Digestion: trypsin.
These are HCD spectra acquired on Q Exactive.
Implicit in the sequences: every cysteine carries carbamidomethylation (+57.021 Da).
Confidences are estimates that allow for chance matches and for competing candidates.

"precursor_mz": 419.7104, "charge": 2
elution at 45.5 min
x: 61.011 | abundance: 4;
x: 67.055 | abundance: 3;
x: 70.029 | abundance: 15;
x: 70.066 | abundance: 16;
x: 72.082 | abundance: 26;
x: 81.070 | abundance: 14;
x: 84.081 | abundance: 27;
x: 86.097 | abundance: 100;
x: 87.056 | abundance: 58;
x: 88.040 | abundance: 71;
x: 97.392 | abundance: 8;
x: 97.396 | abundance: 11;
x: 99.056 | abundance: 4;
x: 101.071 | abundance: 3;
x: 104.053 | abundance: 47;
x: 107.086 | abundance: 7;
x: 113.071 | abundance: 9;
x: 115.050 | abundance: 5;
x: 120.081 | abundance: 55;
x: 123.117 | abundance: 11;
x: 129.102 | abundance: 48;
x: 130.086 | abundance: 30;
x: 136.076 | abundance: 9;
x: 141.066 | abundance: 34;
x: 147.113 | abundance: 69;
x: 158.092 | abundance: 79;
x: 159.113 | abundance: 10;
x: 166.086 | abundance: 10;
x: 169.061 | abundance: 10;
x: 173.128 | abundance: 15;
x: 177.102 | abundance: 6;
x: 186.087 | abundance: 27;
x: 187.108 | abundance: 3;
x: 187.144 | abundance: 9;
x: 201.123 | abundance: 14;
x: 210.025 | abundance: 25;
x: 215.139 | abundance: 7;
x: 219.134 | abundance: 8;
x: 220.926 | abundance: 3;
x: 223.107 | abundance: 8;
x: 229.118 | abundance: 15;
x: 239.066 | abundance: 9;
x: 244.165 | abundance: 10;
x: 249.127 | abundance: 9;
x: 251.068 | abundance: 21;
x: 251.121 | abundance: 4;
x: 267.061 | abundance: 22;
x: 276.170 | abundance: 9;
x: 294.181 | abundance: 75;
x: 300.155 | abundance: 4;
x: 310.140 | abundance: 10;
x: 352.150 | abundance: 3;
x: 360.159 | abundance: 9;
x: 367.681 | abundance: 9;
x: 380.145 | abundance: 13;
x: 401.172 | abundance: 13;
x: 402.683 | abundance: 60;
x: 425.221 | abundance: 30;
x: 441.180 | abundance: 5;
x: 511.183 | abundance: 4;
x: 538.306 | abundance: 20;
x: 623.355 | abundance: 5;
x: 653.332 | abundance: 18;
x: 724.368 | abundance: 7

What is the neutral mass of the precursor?
Mass (neutral) 837.406 Da, computed as (m/z − 1.00728) × 2.

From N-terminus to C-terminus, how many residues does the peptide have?
Residues: 7.

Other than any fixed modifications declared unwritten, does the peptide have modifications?
None.

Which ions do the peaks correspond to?
imm. L/I	86.097
a2	158.092
y2	294.181
imm. D	88.040
y1	147.113
a1	87.056
imm. F	120.081
y1-H2O	129.102
imm. M	104.053
y1-NH3	130.086
y3	425.221
imm. K-NH3	84.081
b2	186.087
y4	538.306
y5	653.332
internal-DL	229.118
internal-DL-CO	201.123
b2-NH3	169.061
y2-H2O	276.170
internal-DLM	360.159
y6	724.368
internal-ADL	300.155

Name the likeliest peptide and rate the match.
NADLMFK, probability 99%

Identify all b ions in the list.
b2.